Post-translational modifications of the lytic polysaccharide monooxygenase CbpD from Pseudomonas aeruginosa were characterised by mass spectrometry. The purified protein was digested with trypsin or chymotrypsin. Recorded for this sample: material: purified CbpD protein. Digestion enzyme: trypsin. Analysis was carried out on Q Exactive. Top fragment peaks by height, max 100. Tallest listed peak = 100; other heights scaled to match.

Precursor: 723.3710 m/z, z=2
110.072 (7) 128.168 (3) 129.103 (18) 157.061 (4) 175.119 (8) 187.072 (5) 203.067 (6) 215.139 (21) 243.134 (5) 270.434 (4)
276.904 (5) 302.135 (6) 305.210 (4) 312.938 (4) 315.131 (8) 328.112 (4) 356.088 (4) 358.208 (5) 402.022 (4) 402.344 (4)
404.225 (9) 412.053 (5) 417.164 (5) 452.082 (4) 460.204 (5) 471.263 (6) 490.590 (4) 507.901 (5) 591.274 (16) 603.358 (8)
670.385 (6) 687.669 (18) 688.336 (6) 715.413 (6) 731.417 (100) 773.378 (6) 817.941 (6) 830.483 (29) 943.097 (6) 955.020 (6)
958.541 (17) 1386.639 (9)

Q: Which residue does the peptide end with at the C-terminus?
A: Arginine, symbol R.

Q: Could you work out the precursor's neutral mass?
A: Evaluating 2 × (m/z − 1.00728) gives 1444.727 Da.

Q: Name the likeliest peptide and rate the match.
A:
* SDVDAQVGAAKASAR (confident)

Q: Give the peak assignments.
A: 175.119 y1; 404.225 y4; 603.358 y6; 731.417 y8; 830.483 y9; 958.541 y10; 203.067 b2; 302.135 b3; 417.164 b4; 471.263 y10-NH3^2; 187.072 int. DA; 315.131 int. DAQ; 358.208 int. AKAS

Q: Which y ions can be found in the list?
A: y1, y4, y6, y8, y9 and y10.

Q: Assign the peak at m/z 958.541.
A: m/z 958.541 is labelled y10, which refers to the last 10 residues (QVGAAKASAR), charge 1+.